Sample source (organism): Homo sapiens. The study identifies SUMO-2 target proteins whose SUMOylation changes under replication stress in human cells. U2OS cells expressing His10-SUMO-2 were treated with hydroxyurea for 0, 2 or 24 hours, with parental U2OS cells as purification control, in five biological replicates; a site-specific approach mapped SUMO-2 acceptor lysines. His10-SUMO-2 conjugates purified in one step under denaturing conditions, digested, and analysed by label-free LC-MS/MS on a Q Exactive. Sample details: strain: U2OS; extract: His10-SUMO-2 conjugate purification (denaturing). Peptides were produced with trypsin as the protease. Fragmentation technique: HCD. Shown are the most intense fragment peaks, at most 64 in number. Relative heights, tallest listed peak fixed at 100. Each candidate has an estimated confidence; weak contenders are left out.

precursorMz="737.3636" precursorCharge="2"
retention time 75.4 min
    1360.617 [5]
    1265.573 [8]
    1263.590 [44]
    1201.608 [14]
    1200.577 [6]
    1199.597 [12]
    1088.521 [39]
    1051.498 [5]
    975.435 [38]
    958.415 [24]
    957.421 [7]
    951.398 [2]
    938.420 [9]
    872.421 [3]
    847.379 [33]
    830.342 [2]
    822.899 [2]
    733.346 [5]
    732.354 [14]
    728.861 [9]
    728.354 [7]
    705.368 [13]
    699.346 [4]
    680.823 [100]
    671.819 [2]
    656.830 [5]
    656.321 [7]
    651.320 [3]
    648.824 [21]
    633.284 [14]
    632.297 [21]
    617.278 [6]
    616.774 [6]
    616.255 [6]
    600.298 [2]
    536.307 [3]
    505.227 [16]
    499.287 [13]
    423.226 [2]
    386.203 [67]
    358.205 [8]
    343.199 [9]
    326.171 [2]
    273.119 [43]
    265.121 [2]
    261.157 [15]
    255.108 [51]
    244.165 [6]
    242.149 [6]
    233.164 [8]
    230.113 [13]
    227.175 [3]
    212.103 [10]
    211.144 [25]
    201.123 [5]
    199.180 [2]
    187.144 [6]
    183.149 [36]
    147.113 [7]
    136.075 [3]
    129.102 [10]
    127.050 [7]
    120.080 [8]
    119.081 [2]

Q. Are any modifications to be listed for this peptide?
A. Yes, the following: carbamylation on the N-terminus.

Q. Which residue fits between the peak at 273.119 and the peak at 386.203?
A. The gap comes to 113.084. The residue that fits is leucine or isoleucine (L/I), residue mass 113.084.

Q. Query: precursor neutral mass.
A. Computed: 1472.713 Da. Method: (m/z − 1.00728) × 2.

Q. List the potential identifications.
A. [Carbamyl]-TQLLQDVQDENK (confidence 0.99)

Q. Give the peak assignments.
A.
386.203	b3
255.108	b2-H2O
273.119	b2
1088.521	y9
975.435	y8
847.379	y7
958.415	y8-NH3
505.227	y4
261.157	y2
633.284	y5
1201.608	y10
732.354	y6
499.287	b4
129.102	y1-H2O
728.861	precursor-H2O²⁺ iso1
358.205	a3
728.354	precursor-H2O²⁺
147.113	y1
957.421	y8-H2O
242.149	internal QL
616.255	y5-NH3
227.175	internal LL
199.180	internal LL-CO

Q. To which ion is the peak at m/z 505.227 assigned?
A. m/z 505.227 is due to y4, that is, the last 4 residues (DENK), charge 1+.

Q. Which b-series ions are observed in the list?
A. b2, b3 and b4.

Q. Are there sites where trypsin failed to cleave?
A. There are none.

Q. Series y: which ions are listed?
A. y1, y2, y4, y5, y6, y7, y8, y9 and y10.